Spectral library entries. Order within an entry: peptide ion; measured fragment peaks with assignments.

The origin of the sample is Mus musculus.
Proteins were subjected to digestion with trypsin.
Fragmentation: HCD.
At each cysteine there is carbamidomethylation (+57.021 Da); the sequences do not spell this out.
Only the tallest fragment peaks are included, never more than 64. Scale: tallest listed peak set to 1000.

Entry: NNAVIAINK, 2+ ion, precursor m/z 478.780
129.102,1000 "y1-H2O"
86.097,737 "immonium L/I"
84.081,425 "immonium K-NH3"
175.119,415
110.072,347
309.119,327
70.066,325
147.113,320 "y1"
120.081,270
535.266,269
136.076,258
72.081,221 "immonium V"
229.093,208 "b2"
281.124,196
261.155,196 "y2"
714.435,166
300.130,157 "b3"
130.087,154 "y1-NH3"
558.363,148 "y5"
294.182,148
216.158,126
244.165,116
357.720,115
422.202,107
212.066,107 "b2-NH3"
102.055,106
445.278,106 "y4"
184.072,105
215.138,104
171.112,99
187.144,97
84.045,95
648.351,94
158.092,92
157.133,89
185.128,88
128.107,87
197.128,86
87.055,81 "a1"
283.105,78 "b3-NH3"
713.425,77
374.238,76 "y3"
101.071,73
173.129,72
88.040,72
272.172,67
284.196,65 "int. AVI"
195.040,64
112.087,64
375.234,62
279.135,60
171.076,59
356.742,59
226.119,58
354.177,57
469.732,56
337.149,56
400.740,56
334.728,54
74.061,54
242.186,53
143.118,53
355.233,53 "int. AVIA"
461.211,52
ID confidence: 0.99

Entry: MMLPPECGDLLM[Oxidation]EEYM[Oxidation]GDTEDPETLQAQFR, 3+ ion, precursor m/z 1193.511
1089.569,1000 "y9"
1204.595,357 "y10"
649.341,331 "y5"
521.283,272 "y4"
263.088,252 "b2"
863.475,221 "y7"
1606.738,204 "y14"
1333.642,180 "y11"
762.427,170 "y6"
1434.683,162 "y12"
1287.524,159
450.245,145 "y3"
882.400,132
1257.568,121 "b11"
322.187,119 "y2"
545.288,117 "y9++"
656.234,105 "int. PPECGD"
1144.480,103 "b10"
376.173,95 "b3"
1158.479,90
769.314,81
1029.436,76
324.155,73 "int. PPE"
1450.579,71
1404.614,71 "b12"
1753.766,65 "y15"
2114.781,62
1184.572,62
1175.554,60
1549.710,60 "y13"
1072.549,56 "y9-NH3"
992.524,56 "y8"
392.167,56
1526.719,53
859.347,53 "b7"
1662.693,52 "b14"
1533.646,51 "b13"
1654.773,51
310.139,49 "int. PET-H2O"
1767.853,48
1525.727,45
328.148,45 "int. PET"
1165.095,43
1866.918,43
1597.620,42
665.200,41
1071.558,40 "y9-H2O"
1455.663,40
1689.766,40 "y15-CH4SO"
1589.724,39 "y14-NH3"
1187.575,38 "y10-NH3"
1534.631,38
828.265,38
1273.558,38
1030.423,37
1602.187,37 "y27++"
1570.174,37 "y27-CH4SO++"
406.130,36 "int. M[Oxidation]EE"
1031.402,36 "b9"
483.154,35 "int. YM[Oxidation]GD"
1825.794,35
1598.643,35
277.085,35 "int. M[Oxidation]E"
2116.769,34
ID confidence: 0.99

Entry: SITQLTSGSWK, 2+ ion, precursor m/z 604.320
173.128,1000 "a2"
276.064,931
820.431,781
673.361,749
86.097,675 "immonium L/I"
389.148,661
560.277,487
129.102,452 "y1-H2O"
201.123,408 "b2"
778.409,358 "y7"
665.324,355 "y6"
230.113,351
175.119,345
120.081,345
110.071,297
933.515,276
147.113,236 "y1"
136.075,229
84.081,212 "immonium K-NH3"
133.043,209
185.055,209
303.177,201
1007.513,190 "y9"
230.059,183
564.277,176 "y5"
432.219,141
84.045,130 "immonium Q-NH3"
361.152,121
130.086,119 "y1-NH3"
248.069,109
233.164,106
119.082,105
101.071,102 "immonium Q"
159.091,97 "immonium W"
595.803,91 "prec-NH3++"
261.157,84
128.107,84
215.138,82
197.127,80
418.199,78
333.191,78 "y2"
477.245,78 "y4"
187.144,76
1048.542,76
242.148,73
102.055,72
906.457,72
157.061,70
536.217,70
143.118,70
212.103,70
169.133,69
889.437,69 "y8-NH3"
159.112,68
543.242,68
187.107,67
508.218,66
195.075,66
302.169,63 "b3"
490.209,63
706.370,62
158.092,60
288.116,60
246.154,59
ID confidence: 0.99

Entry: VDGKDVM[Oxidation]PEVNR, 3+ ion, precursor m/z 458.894
246.156,1000
614.323,842 "b6"
129.102,725
175.119,472 "y1"
147.113,328
136.076,225
110.072,180
130.086,178
598.281,175
187.107,175 "a2"
638.306,169 "y11++"
442.241,164
216.788,159
388.229,157 "y3"
232.141,139
169.097,135
580.793,133 "y10++"
201.124,131
215.103,126 "b2"
272.135,123 "y2-NH3"
483.255,121
606.303,118 "y11-CH4SO++"
504.277,117
200.140,115
215.140,114
911.465,110 "y8-CH4SO"
689.366,110
441.214,108
688.368,106
975.469,105 "y8"
515.248,105 "b5"
761.356,104 "b7"
697.364,97 "y6-CH4SO"
158.093,97 "y1-NH3"
416.179,94 "int. DGKD"
227.103,93
307.667,92 "y5++"
632.371,91
676.348,89
450.272,89
186.124,88
301.152,85 "int. DGK"
283.141,85
173.092,85
344.195,84
552.281,84 "y9++"
143.118,83
120.081,82
548.794,82 "y10-CH4SO++"
102.056,79 "immonium E"
128.107,79
244.166,76
260.198,75
517.272,74 "y4"
199.108,72
373.231,71
860.430,71 "y7"
796.428,70
803.392,68
201.087,65
216.758,65
423.756,65
310.178,63
195.149,63
ID confidence: 0.99